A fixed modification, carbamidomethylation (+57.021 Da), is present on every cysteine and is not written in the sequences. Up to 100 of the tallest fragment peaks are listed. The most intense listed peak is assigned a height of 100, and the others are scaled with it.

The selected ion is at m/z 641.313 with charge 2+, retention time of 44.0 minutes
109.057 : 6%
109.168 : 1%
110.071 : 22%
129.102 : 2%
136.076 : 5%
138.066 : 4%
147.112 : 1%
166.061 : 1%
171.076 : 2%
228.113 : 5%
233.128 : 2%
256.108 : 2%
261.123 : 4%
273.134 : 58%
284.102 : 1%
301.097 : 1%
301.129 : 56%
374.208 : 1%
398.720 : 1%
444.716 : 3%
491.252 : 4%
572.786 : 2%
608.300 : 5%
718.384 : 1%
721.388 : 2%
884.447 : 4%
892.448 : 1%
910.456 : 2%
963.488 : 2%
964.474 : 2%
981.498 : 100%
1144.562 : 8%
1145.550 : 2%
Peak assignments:
ion	m/z
y6	608.300
y7	721.388
y8	884.447
y9	981.498
y9^2	491.252
y10	1144.562
y10^2	572.786
b2	301.129
y9-H2O	963.488
y9-NH3	964.474
a2	273.134
int(YP-CO)	233.128
int(YP)	261.123
int(PYI)	374.208
int(PYISTR)	718.384
imm H	110.071
imm Y	136.076
Hits:
1. HYPYISTRSSA 99%
Modified residues: none; Elemental formula: C57H84N16O18; Calculated mass: 1280.6149 Da; Share of listed intensity explained: 89%; Bond coverage: 5 of 10; Protein match: Syntaxin-binding protein 1 (STXBP1, P61764); Neutral mass: 1280.611 Da; Residues whose order the peaks leave open: S6-A11

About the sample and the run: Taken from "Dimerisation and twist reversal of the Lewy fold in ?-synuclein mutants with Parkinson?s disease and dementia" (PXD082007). The sample was sourced from Homo sapiens. Sample conditions: material: brain; extract: sarkosyl-insoluble fraction; method: label-free LC-MS/MS, Q Exactive Plus. Digestion of the proteins employed trypsin. Fragmentation method: HCD.